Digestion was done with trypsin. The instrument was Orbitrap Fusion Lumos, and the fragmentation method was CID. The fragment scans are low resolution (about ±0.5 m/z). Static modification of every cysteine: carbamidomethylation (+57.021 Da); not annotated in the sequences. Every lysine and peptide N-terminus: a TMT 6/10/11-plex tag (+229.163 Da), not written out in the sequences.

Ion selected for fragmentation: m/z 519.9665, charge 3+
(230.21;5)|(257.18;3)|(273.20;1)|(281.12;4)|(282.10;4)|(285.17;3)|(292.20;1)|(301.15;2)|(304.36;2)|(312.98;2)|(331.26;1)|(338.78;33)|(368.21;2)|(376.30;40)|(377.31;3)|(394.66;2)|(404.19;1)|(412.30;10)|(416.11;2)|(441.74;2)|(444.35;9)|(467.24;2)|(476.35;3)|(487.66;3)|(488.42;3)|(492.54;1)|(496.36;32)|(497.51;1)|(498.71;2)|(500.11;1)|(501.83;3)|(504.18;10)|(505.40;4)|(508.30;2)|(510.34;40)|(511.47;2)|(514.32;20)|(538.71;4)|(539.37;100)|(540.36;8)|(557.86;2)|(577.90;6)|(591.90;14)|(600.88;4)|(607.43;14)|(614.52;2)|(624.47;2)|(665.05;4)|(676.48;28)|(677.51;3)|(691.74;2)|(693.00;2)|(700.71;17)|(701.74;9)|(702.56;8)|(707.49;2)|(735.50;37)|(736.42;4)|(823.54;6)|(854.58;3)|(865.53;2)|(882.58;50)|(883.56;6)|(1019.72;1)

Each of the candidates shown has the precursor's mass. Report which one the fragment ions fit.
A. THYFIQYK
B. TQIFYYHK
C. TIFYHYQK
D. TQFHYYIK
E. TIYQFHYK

Selected: E, TIYQFHYK. A count of matched b and y ions gives 7 for A, 8 for B, 7 for C, 5 for D and 17 for E.

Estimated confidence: 99%
Labelled peaks:
b1 331.26
y3²⁺ 338.78
b4²⁺ 368.21
y1 376.30
y1 13C 377.31
y4²⁺ 412.30
b5²⁺ 441.74
b2 444.35
y5²⁺ 476.35
b6²⁺ 510.34
parent-H2O³⁺ 514.32
y2 539.37
y2 13C 540.36
b7²⁺ 591.90
b3 607.43
y3 676.48
y3 13C 677.51
b4 735.50
b4 13C 736.42
y4 823.54
b5 882.58
b5 13C 883.56